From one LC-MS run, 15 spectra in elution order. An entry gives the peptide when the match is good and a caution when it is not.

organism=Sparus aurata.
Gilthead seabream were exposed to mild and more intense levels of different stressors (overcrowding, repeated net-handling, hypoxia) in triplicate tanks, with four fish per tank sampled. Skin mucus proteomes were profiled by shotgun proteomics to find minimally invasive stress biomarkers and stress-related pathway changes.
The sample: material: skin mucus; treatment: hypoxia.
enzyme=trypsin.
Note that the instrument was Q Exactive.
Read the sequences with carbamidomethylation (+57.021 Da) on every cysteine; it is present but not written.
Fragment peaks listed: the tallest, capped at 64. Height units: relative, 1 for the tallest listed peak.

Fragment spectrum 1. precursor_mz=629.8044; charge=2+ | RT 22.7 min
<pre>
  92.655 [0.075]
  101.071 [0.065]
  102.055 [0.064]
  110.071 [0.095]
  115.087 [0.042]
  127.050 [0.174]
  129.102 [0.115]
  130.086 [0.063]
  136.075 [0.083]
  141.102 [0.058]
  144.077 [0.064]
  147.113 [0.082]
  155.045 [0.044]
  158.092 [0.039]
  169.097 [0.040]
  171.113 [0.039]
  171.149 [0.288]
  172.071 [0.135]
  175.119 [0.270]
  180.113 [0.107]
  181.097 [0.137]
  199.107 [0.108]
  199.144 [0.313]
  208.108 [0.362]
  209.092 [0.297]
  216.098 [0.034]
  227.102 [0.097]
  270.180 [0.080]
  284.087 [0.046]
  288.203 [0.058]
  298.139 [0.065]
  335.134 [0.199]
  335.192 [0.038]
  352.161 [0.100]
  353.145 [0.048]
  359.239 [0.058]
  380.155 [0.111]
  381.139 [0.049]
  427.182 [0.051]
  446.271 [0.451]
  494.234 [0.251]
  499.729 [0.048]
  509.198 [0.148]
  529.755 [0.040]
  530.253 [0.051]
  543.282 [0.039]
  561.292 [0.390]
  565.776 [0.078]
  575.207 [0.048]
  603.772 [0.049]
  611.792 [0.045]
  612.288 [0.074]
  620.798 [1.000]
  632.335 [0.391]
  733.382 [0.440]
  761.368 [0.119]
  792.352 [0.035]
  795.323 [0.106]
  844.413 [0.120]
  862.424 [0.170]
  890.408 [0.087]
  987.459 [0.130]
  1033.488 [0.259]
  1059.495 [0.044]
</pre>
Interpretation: QPGNETADSALR 99%
Annotation:
<pre>
  92.655 [0.075] "?"
  101.071 [0.065] "a(1)"
  102.055 [0.064] "imm(E)"
  110.071 [0.095] "?"
  115.087 [0.042] "?"
  127.050 [0.174] "?"
  129.102 [0.115] "?"
  130.086 [0.063] "?"
  136.075 [0.083] "?"
  141.102 [0.058] "?"
  144.077 [0.064] "GN-CO internal"
  147.113 [0.082] "?"
  155.045 [0.044] "?"
  158.092 [0.039] "y(1)-NH3"
  169.097 [0.040] "?"
  171.113 [0.039] "?"
  171.149 [0.288] "?"
  172.071 [0.135] "GN internal"
  175.119 [0.270] "y(1)"
  180.113 [0.107] "?"
  181.097 [0.137] "?"
  199.107 [0.108] "?"
  199.144 [0.313] "?"
  208.108 [0.362] "b(2)-H2O"
  209.092 [0.297] "b(2)-NH3"
  216.098 [0.034] "?"
  227.102 [0.097] "?"
  270.180 [0.080] "?"
  284.087 [0.046] "?"
  288.203 [0.058] "y(2)"
  298.139 [0.065] "?"
  335.134 [0.199] "?"
  335.192 [0.038] "?"
  352.161 [0.100] "?"
  353.145 [0.048] "?"
  359.239 [0.058] "y(3)"
  380.155 [0.111] "b(4)-NH3"
  381.139 [0.049] "?"
  427.182 [0.051] "?"
  446.271 [0.451] "y(4)"
  494.234 [0.251] "?"
  499.729 [0.048] "?"
  509.198 [0.148] "b(5)-NH3"
  529.755 [0.040] "?"
  530.253 [0.051] "?"
  543.282 [0.039] "y(5)-H2O"
  561.292 [0.390] "y(5)"
  565.776 [0.078] "y(11)^2"
  575.207 [0.048] "?"
  603.772 [0.049] "?"
  611.792 [0.045] "?"
  612.288 [0.074] "?"
  620.798 [1.000] "parent-H2O^2"
  632.335 [0.391] "y(6)"
  733.382 [0.440] "y(7)"
  761.368 [0.119] "?"
  792.352 [0.035] "?"
  795.323 [0.106] "b(8)-H2O"
  844.413 [0.120] "y(8)-H2O"
  862.424 [0.170] "y(8)"
  890.408 [0.087] "?"
  987.459 [0.130] "?"
  1033.488 [0.259] "y(10)"
  1059.495 [0.044] "?"
</pre>
Further peaks fit a co-eluting peptide: VVAPEAEPESTK (2+, m/z 628.82): y(1) at 147.113, b(2) at 199.144, b(3) at 270.180, y(3) at 335.192, y(7) at 761.368, y(8) at 890.408, y(9) at 987.459

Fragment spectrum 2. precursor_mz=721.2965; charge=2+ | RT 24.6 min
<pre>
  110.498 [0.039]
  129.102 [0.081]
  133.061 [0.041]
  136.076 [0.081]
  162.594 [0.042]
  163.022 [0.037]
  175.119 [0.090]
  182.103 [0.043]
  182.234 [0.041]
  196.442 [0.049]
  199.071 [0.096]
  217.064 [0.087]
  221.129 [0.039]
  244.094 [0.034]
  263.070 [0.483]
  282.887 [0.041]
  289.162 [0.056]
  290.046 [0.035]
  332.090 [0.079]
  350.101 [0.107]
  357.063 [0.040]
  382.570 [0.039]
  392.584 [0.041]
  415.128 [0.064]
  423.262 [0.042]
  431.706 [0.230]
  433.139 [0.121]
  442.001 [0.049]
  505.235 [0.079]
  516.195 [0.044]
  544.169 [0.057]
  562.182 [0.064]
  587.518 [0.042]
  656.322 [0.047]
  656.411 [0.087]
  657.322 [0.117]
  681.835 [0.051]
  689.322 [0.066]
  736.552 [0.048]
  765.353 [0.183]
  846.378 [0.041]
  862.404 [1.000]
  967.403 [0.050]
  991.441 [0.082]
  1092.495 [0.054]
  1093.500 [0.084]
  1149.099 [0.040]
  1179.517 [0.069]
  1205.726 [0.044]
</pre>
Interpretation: M(ox)DSTEPPYSENR 99%
Annotation:
<pre>
  110.498 [0.039] "?"
  129.102 [0.081] "?"
  133.061 [0.041] "?"
  136.076 [0.081] "imm(Y)"
  162.594 [0.042] "?"
  163.022 [0.037] "?"
  175.119 [0.090] "y(1)"
  182.103 [0.043] "?"
  182.234 [0.041] "?"
  196.442 [0.049] "?"
  199.071 [0.096] "b(2)-CH4SO"
  217.064 [0.087] "?"
  221.129 [0.039] "?"
  244.094 [0.034] "EN internal"
  263.070 [0.483] "b(2)"
  282.887 [0.041] "?"
  289.162 [0.056] "y(2)"
  290.046 [0.035] "?"
  332.090 [0.079] "b(3)-H2O"
  350.101 [0.107] "b(3)"
  357.063 [0.040] "?"
  382.570 [0.039] "?"
  392.584 [0.041] "?"
  415.128 [0.064] "?"
  423.262 [0.042] "?"
  431.706 [0.230] "y(7)^2"
  433.139 [0.121] "b(4)-H2O"
  442.001 [0.049] "?"
  505.235 [0.079] "y(4)"
  516.195 [0.044] "b(5)-CH4SO"
  544.169 [0.057] "?"
  562.182 [0.064] "b(5)-H2O"
  587.518 [0.042] "?"
  656.322 [0.047] "?"
  656.411 [0.087] "?"
  657.322 [0.117] "?"
  681.835 [0.051] "?"
  689.322 [0.066] "?"
  736.552 [0.048] "?"
  765.353 [0.183] "y(6)"
  846.378 [0.041] "?"
  862.404 [1.000] "y(7)"
  967.403 [0.050] "?"
  991.441 [0.082] "y(8)"
  1092.495 [0.054] "y(9)"
  1093.500 [0.084] "?"
  1149.099 [0.040] "?"
  1179.517 [0.069] "y(10)"
  1205.726 [0.044] "?"
</pre>

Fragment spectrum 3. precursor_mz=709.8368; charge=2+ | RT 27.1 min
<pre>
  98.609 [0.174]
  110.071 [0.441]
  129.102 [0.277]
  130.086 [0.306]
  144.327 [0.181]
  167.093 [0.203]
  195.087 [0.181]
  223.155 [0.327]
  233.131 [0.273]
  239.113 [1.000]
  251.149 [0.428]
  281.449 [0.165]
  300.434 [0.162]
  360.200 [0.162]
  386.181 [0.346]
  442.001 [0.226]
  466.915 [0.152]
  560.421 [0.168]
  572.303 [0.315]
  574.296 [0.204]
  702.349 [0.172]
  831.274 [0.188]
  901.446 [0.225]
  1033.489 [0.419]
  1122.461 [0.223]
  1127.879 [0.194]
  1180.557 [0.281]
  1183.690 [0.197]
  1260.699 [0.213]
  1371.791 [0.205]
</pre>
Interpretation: THFTVTCPGAEAK 90%
Annotation:
<pre>
  98.609 [0.174] "?"
  110.071 [0.441] "imm(H)"
  129.102 [0.277] "y(1)-H2O"
  130.086 [0.306] "y(1)-NH3"
  144.327 [0.181] "?"
  167.093 [0.203] "?"
  195.087 [0.181] "?"
  223.155 [0.327] "?"
  233.131 [0.273] "?"
  239.113 [1.000] "b(2)"
  251.149 [0.428] "?"
  281.449 [0.165] "?"
  300.434 [0.162] "?"
  360.200 [0.162] "?"
  386.181 [0.346] "b(3)"
  442.001 [0.226] "?"
  466.915 [0.152] "?"
  560.421 [0.168] "?"
  572.303 [0.315] "y(6)"
  574.296 [0.204] "?"
  702.349 [0.172] "?"
  831.274 [0.188] "?"
  901.446 [0.225] "?"
  1033.489 [0.419] "y(10)"
  1122.461 [0.223] "?"
  1127.879 [0.194] "?"
  1180.557 [0.281] "y(11)"
  1183.690 [0.197] "?"
  1260.699 [0.213] "?"
  1371.791 [0.205] "?"
</pre>

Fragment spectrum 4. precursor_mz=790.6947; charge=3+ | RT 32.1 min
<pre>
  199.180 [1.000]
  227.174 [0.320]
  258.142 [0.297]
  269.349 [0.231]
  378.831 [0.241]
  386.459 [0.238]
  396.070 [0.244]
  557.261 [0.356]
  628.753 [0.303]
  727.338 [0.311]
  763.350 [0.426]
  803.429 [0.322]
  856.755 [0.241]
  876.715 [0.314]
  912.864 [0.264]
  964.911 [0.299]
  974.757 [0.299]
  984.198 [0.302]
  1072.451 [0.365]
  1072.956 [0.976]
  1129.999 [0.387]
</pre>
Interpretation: ILGSASSDDAPQDNPCQDRPAR 60%
Annotation:
<pre>
  199.180 [1.000] "a(2)"
  227.174 [0.320] "b(2)"
  258.142 [0.297] "LGS internal"
  269.349 [0.231] "?"
  378.831 [0.241] "?"
  386.459 [0.238] "?"
  396.070 [0.244] "?"
  557.261 [0.356] "y(9)^2"
  628.753 [0.303] "?"
  727.338 [0.311] "y(12)^2"
  763.350 [0.426] "?"
  803.429 [0.322] "?"
  856.755 [0.241] "?"
  876.715 [0.314] "?"
  912.864 [0.264] "y(16)-NH3^2"
  964.911 [0.299] "y(17)^2"
  974.757 [0.299] "?"
  984.198 [0.302] "?"
  1072.451 [0.365] "y(20)^2"
  1072.956 [0.976] "?"
  1129.999 [0.387] "?"
</pre>

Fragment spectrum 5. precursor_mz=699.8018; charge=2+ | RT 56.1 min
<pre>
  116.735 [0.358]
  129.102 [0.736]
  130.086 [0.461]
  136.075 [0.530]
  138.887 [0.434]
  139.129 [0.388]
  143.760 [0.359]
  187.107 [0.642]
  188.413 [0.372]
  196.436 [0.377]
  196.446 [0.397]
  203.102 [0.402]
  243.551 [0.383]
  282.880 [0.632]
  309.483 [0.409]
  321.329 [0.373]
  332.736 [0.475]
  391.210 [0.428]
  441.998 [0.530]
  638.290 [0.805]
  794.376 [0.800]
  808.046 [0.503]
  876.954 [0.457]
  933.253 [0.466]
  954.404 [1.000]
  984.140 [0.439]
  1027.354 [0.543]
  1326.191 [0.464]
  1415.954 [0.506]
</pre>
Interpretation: DVTECGVDFNSR 90%
Annotation:
<pre>
  116.735 [0.358] "?"
  129.102 [0.736] "?"
  130.086 [0.461] "?"
  136.075 [0.530] "?"
  138.887 [0.434] "?"
  139.129 [0.388] "?"
  143.760 [0.359] "?"
  187.107 [0.642] "a(2)"
  188.413 [0.372] "?"
  196.436 [0.377] "?"
  196.446 [0.397] "?"
  203.102 [0.402] "?"
  243.551 [0.383] "?"
  282.880 [0.632] "?"
  309.483 [0.409] "?"
  321.329 [0.373] "?"
  332.736 [0.475] "?"
  391.210 [0.428] "?"
  441.998 [0.530] "?"
  638.290 [0.805] "y(5)"
  794.376 [0.800] "y(7)"
  808.046 [0.503] "?"
  876.954 [0.457] "?"
  933.253 [0.466] "?"
  954.404 [1.000] "y(8)"
  984.140 [0.439] "?"
  1027.354 [0.543] "?"
  1326.191 [0.464] "?"
  1415.954 [0.506] "?"
</pre>

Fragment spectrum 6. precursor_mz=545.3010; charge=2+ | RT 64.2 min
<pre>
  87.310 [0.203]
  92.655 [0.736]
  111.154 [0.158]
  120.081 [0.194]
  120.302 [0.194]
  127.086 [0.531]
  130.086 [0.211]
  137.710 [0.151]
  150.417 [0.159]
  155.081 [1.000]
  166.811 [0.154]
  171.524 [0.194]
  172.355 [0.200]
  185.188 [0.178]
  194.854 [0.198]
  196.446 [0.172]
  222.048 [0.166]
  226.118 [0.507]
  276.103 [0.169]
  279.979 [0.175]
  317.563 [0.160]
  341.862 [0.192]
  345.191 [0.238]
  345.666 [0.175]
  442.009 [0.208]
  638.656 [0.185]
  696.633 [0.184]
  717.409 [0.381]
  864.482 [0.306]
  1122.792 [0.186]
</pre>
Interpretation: GPAFGLTAEVK 90%
Annotation:
<pre>
  87.310 [0.203] "?"
  92.655 [0.736] "?"
  111.154 [0.158] "?"
  120.081 [0.194] "imm(F)"
  120.302 [0.194] "?"
  127.086 [0.531] "a(2)"
  130.086 [0.211] "y(1)-NH3"
  137.710 [0.151] "?"
  150.417 [0.159] "?"
  155.081 [1.000] "b(2)"
  166.811 [0.154] "?"
  171.524 [0.194] "?"
  172.355 [0.200] "?"
  185.188 [0.178] "?"
  194.854 [0.198] "?"
  196.446 [0.172] "?"
  222.048 [0.166] "?"
  226.118 [0.507] "b(3)"
  276.103 [0.169] "?"
  279.979 [0.175] "?"
  317.563 [0.160] "?"
  341.862 [0.192] "?"
  345.191 [0.238] "?"
  345.666 [0.175] "?"
  442.009 [0.208] "?"
  638.656 [0.185] "?"
  696.633 [0.184] "?"
  717.409 [0.381] "y(7)"
  864.482 [0.306] "y(8)"
  1122.792 [0.186] "?"
</pre>

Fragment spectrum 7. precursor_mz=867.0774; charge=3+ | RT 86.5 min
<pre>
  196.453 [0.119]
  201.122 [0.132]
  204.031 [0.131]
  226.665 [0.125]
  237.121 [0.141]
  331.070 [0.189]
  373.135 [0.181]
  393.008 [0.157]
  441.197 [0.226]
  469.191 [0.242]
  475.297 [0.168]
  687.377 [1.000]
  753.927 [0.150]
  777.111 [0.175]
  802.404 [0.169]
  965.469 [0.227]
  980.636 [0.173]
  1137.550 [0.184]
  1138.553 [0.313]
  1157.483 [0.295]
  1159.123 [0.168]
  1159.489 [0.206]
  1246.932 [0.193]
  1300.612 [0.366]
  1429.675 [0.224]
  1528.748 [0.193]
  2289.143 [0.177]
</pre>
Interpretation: QEDLAVDSDVVQYTAYDPDTARK 90%
Annotation:
<pre>
  196.453 [0.119] "?"
  201.122 [0.132] "?"
  204.031 [0.131] "?"
  226.665 [0.125] "?"
  237.121 [0.141] "?"
  331.070 [0.189] "?"
  373.135 [0.181] "b(3)"
  393.008 [0.157] "?"
  441.197 [0.226] "?"
  469.191 [0.242] "b(4)-NH3"
  475.297 [0.168] "y(4)"
  687.377 [1.000] "y(6)"
  753.927 [0.150] "?"
  777.111 [0.175] "?"
  802.404 [0.169] "y(7)"
  965.469 [0.227] "y(8)"
  980.636 [0.173] "?"
  1137.550 [0.184] "y(10)"
  1138.553 [0.313] "?"
  1157.483 [0.295] "?"
  1159.123 [0.168] "?"
  1159.489 [0.206] "?"
  1246.932 [0.193] "?"
  1300.612 [0.366] "y(11)"
  1429.675 [0.224] "?"
  1528.748 [0.193] "?"
  2289.143 [0.177] "?"
</pre>

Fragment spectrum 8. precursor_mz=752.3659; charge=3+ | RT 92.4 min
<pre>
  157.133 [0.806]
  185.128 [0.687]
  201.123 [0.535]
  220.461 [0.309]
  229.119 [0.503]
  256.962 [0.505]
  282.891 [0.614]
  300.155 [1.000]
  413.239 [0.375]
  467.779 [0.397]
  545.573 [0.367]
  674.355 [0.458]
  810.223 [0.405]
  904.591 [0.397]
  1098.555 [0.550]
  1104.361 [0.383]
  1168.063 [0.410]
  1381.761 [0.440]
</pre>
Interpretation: ALDILPDCVCSSANNLHDIK 60%
Annotation:
<pre>
  157.133 [0.806] "a(2)"
  185.128 [0.687] "b(2)"
  201.123 [0.535] "?"
  220.461 [0.309] "?"
  229.119 [0.503] "?"
  256.962 [0.505] "?"
  282.891 [0.614] "?"
  300.155 [1.000] "b(3)"
  413.239 [0.375] "b(4)"
  467.779 [0.397] "?"
  545.573 [0.367] "?"
  674.355 [0.458] "?"
  810.223 [0.405] "?"
  904.591 [0.397] "?"
  1098.555 [0.550] "y(10)"
  1104.361 [0.383] "?"
  1168.063 [0.410] "?"
  1381.761 [0.440] "?"
</pre>

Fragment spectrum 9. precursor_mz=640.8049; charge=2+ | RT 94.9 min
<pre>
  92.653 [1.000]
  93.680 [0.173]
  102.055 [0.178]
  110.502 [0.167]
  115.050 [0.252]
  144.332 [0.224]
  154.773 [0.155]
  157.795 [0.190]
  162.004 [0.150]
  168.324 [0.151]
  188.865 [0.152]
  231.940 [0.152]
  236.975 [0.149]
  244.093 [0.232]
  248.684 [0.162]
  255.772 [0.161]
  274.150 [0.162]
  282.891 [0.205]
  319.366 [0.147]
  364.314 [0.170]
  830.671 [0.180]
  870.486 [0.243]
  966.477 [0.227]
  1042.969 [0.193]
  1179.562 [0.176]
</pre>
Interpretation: GGEADSLDEFLK 90%
Annotation:
<pre>
  92.653 [1.000] "?"
  93.680 [0.173] "?"
  102.055 [0.178] "imm(E)"
  110.502 [0.167] "?"
  115.050 [0.252] "b(2)"
  144.332 [0.224] "?"
  154.773 [0.155] "?"
  157.795 [0.190] "?"
  162.004 [0.150] "?"
  168.324 [0.151] "?"
  188.865 [0.152] "?"
  231.940 [0.152] "?"
  236.975 [0.149] "?"
  244.093 [0.232] "b(3)"
  248.684 [0.162] "?"
  255.772 [0.161] "?"
  274.150 [0.162] "?"
  282.891 [0.205] "?"
  319.366 [0.147] "?"
  364.314 [0.170] "?"
  830.671 [0.180] "?"
  870.486 [0.243] "?"
  966.477 [0.227] "y(8)"
  1042.969 [0.193] "?"
  1179.562 [0.176] "?"
</pre>

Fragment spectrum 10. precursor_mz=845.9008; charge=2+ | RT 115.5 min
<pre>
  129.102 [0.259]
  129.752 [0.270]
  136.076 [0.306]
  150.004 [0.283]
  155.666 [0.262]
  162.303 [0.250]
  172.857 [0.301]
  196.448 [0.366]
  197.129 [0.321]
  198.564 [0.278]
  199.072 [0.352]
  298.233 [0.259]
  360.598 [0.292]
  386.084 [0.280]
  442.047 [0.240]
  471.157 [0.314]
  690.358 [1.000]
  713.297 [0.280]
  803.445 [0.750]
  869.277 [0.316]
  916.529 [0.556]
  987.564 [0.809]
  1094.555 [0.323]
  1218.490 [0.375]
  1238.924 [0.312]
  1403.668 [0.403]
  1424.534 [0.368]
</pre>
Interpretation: ESADGDEALLGMDLVR 90%
Annotation:
<pre>
  129.102 [0.259] "?"
  129.752 [0.270] "?"
  136.076 [0.306] "?"
  150.004 [0.283] "?"
  155.666 [0.262] "?"
  162.303 [0.250] "?"
  172.857 [0.301] "?"
  196.448 [0.366] "?"
  197.129 [0.321] "?"
  198.564 [0.278] "?"
  199.072 [0.352] "b(2)-H2O"
  298.233 [0.259] "?"
  360.598 [0.292] "?"
  386.084 [0.280] "?"
  442.047 [0.240] "?"
  471.157 [0.314] "?"
  690.358 [1.000] "y(6)"
  713.297 [0.280] "?"
  803.445 [0.750] "y(7)"
  869.277 [0.316] "?"
  916.529 [0.556] "y(8)"
  987.564 [0.809] "y(9)"
  1094.555 [0.323] "?"
  1218.490 [0.375] "?"
  1238.924 [0.312] "?"
  1403.668 [0.403] "y(13)"
  1424.534 [0.368] "?"
</pre>

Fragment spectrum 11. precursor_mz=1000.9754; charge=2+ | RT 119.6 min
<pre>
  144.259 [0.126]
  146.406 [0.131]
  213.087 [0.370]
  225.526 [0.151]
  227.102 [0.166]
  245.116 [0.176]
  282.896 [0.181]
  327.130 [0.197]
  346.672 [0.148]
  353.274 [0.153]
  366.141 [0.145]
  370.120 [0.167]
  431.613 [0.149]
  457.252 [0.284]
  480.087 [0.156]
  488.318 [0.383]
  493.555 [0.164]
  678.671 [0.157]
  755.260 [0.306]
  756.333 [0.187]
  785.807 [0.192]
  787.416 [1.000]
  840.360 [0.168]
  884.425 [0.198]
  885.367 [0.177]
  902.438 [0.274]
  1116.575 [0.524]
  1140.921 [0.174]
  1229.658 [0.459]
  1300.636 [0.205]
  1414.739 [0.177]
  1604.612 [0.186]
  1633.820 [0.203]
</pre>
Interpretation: GSDPDNWLTIDPETAEIK 60%
Annotation:
<pre>
  144.259 [0.126] "?"
  146.406 [0.131] "?"
  213.087 [0.370] "?"
  225.526 [0.151] "?"
  227.102 [0.166] "?"
  245.116 [0.176] "?"
  282.896 [0.181] "?"
  327.130 [0.197] "PDN internal"
  346.672 [0.148] "?"
  353.274 [0.153] "?"
  366.141 [0.145] "?"
  370.120 [0.167] "?"
  431.613 [0.149] "?"
  457.252 [0.284] "?"
  480.087 [0.156] "?"
  488.318 [0.383] "?"
  493.555 [0.164] "?"
  678.671 [0.157] "?"
  755.260 [0.306] "b(7)-NH3"
  756.333 [0.187] "?"
  785.807 [0.192] "?"
  787.416 [1.000] "y(7)"
  840.360 [0.168] "?"
  884.425 [0.198] "y(8)-H2O"
  885.367 [0.177] "b(8)"
  902.438 [0.274] "y(8)"
  1116.575 [0.524] "y(10)"
  1140.921 [0.174] "?"
  1229.658 [0.459] "y(11)"
  1300.636 [0.205] "?"
  1414.739 [0.177] "?"
  1604.612 [0.186] "?"
  1633.820 [0.203] "?"
</pre>

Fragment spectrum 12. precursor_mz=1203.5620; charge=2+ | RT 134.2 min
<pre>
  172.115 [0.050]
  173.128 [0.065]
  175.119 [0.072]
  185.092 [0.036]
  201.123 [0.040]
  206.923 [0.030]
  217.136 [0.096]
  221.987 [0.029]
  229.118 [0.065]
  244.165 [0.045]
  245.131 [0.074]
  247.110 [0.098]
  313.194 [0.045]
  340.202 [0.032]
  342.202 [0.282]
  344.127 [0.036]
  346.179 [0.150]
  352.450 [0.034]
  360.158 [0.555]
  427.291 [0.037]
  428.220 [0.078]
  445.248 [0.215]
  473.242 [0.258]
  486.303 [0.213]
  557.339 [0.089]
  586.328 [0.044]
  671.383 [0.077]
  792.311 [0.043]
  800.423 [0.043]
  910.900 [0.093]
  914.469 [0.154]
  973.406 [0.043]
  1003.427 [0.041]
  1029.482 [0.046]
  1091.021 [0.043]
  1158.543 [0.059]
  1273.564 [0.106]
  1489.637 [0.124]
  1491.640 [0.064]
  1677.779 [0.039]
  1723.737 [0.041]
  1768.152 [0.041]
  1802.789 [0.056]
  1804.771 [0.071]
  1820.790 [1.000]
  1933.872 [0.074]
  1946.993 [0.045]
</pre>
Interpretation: MLDLLPSFSEDEDNENAPTIR 99%
Annotation:
<pre>
  172.115 [0.050] "?"
  173.128 [0.065] "?"
  175.119 [0.072] "y(1)"
  185.092 [0.036] "PS internal"
  201.123 [0.040] "LD-CO internal"
  206.923 [0.030] "?"
  217.136 [0.096] "a(2)"
  221.987 [0.029] "?"
  229.118 [0.065] "LD internal"
  244.165 [0.045] "?"
  245.131 [0.074] "b(2)"
  247.110 [0.098] "?"
  313.194 [0.045] "?"
  340.202 [0.032] "?"
  342.202 [0.282] "LDL internal"
  344.127 [0.036] "?"
  346.179 [0.150] "?"
  352.450 [0.034] "?"
  360.158 [0.555] "b(3)"
  427.291 [0.037] "?"
  428.220 [0.078] "?"
  445.248 [0.215] "a(4)"
  473.242 [0.258] "b(4)"
  486.303 [0.213] "y(4)"
  557.339 [0.089] "y(5)"
  586.328 [0.044] "b(5)"
  671.383 [0.077] "y(6)"
  792.311 [0.043] "?"
  800.423 [0.043] "y(7)"
  910.900 [0.093] "y(16)^2"
  914.469 [0.154] "y(8)"
  973.406 [0.043] "?"
  1003.427 [0.041] "?"
  1029.482 [0.046] "?"
  1091.021 [0.043] "?"
  1158.543 [0.059] "y(10)"
  1273.564 [0.106] "y(11)"
  1489.637 [0.124] "y(13)"
  1491.640 [0.064] "?"
  1677.779 [0.039] "?"
  1723.737 [0.041] "y(15)"
  1768.152 [0.041] "?"
  1802.789 [0.056] "y(16)-H2O"
  1804.771 [0.071] "?"
  1820.790 [1.000] "y(16)"
  1933.872 [0.074] "y(17)"
  1946.993 [0.045] "?"
</pre>

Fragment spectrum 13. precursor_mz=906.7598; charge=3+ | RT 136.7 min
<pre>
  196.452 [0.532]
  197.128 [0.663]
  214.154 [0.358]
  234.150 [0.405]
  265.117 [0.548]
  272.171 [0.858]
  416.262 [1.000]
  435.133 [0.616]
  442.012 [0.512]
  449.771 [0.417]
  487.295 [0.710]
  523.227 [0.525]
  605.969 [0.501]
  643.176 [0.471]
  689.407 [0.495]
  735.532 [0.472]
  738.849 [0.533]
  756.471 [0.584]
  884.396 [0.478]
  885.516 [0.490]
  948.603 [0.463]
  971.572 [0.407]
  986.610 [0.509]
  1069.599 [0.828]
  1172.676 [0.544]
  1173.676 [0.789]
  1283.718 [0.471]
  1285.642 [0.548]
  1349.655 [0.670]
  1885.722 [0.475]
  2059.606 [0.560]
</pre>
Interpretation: YGM(ox)QLAGYQNQVGMM(ox)EEQLVQLR 35%; else YGM(ox)QLAGYQNQVGM(ox)MEEQLVQLR 25%
Annotation for the leading candidate:
<pre>
  196.452 [0.532] "?"
  197.128 [0.663] "?"
  214.154 [0.358] "?"
  234.150 [0.405] "?"
  265.117 [0.548] "?"
  272.171 [0.858] "?"
  416.262 [1.000] "y(3)"
  435.133 [0.616] "?"
  442.012 [0.512] "?"
  449.771 [0.417] "?"
  487.295 [0.710] "?"
  523.227 [0.525] "?"
  605.969 [0.501] "?"
  643.176 [0.471] "?"
  689.407 [0.495] "?"
  735.532 [0.472] "?"
  738.849 [0.533] "?"
  756.471 [0.584] "y(6)"
  884.396 [0.478] "?"
  885.516 [0.490] "y(7)"
  948.603 [0.463] "?"
  971.572 [0.407] "?"
  986.610 [0.509] "?"
  1069.599 [0.828] "?"
  1172.676 [0.544] "?"
  1173.676 [0.789] "?"
  1283.718 [0.471] "?"
  1285.642 [0.548] "?"
  1349.655 [0.670] "y(11)"
  1885.722 [0.475] "?"
  2059.606 [0.560] "?"
</pre>

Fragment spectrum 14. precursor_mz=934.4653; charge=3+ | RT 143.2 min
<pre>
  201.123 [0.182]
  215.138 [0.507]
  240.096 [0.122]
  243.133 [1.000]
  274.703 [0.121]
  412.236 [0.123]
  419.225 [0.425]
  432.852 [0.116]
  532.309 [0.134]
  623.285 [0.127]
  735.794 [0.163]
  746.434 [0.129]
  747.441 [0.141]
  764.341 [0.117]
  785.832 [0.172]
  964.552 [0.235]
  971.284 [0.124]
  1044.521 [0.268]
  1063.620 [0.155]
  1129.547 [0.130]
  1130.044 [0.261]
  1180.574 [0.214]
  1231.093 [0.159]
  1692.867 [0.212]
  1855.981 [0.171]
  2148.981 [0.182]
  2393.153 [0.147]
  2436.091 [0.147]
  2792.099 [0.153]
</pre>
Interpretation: LEVTTGNMTYAGTFDHVFATLIGTGGK 90%
Annotation:
<pre>
  201.123 [0.182] "VT internal"
  215.138 [0.507] "a(2)"
  240.096 [0.122] "?"
  243.133 [1.000] "b(2)"
  274.703 [0.121] "?"
  412.236 [0.123] "?"
  419.225 [0.425] "y(5)"
  432.852 [0.116] "?"
  532.309 [0.134] "y(6)"
  623.285 [0.127] "?"
  735.794 [0.163] "?"
  746.434 [0.129] "y(8)"
  747.441 [0.141] "?"
  764.341 [0.117] "?"
  785.832 [0.172] "?"
  964.552 [0.235] "y(10)"
  971.284 [0.124] "?"
  1044.521 [0.268] "?"
  1063.620 [0.155] "y(11)"
  1129.547 [0.130] "y(22)^2"
  1130.044 [0.261] "y(22)^2 13C"
  1180.574 [0.214] "?"
  1231.093 [0.159] "?"
  1692.867 [0.212] "?"
  1855.981 [0.171] "?"
  2148.981 [0.182] "?"
  2393.153 [0.147] "?"
  2436.091 [0.147] "?"
  2792.099 [0.153] "?"
</pre>

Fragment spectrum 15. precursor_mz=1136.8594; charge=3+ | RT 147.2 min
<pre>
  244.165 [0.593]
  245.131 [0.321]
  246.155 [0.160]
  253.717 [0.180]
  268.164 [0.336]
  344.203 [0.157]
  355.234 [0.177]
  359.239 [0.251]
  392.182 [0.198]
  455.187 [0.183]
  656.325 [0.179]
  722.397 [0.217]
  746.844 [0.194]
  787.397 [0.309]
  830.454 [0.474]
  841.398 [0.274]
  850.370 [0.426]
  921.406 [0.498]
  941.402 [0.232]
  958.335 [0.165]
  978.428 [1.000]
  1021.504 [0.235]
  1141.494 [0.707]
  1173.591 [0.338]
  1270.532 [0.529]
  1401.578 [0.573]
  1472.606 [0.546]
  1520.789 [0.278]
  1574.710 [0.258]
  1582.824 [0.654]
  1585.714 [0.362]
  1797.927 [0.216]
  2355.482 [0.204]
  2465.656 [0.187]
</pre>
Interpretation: MLGAHIVGTGAGEMINEAALAMEYGASCEDIAR 90%
Annotation:
<pre>
  244.165 [0.593] "?"
  245.131 [0.321] "b(2)"
  246.155 [0.160] "y(2)"
  253.717 [0.180] "?"
  268.164 [0.336] "?"
  344.203 [0.157] "?"
  355.234 [0.177] "?"
  359.239 [0.251] "y(3)"
  392.182 [0.198] "?"
  455.187 [0.183] "?"
  656.325 [0.179] "?"
  722.397 [0.217] "b(7)"
  746.844 [0.194] "?"
  787.397 [0.309] "?"
  830.454 [0.474] "?"
  841.398 [0.274] "b(17)^2"
  850.370 [0.426] "y(7)"
  921.406 [0.498] "y(8)"
  941.402 [0.232] "?"
  958.335 [0.165] "?"
  978.428 [1.000] "y(9)"
  1021.504 [0.235] "?"
  1141.494 [0.707] "y(10)"
  1173.591 [0.338] "?"
  1270.532 [0.529] "y(11)"
  1401.578 [0.573] "y(12)"
  1472.606 [0.546] "y(13)"
  1520.789 [0.278] "?"
  1574.710 [0.258] "?"
  1582.824 [0.654] "?"
  1585.714 [0.362] "?"
  1797.927 [0.216] "?"
  2355.482 [0.204] "?"
  2465.656 [0.187] "?"
</pre>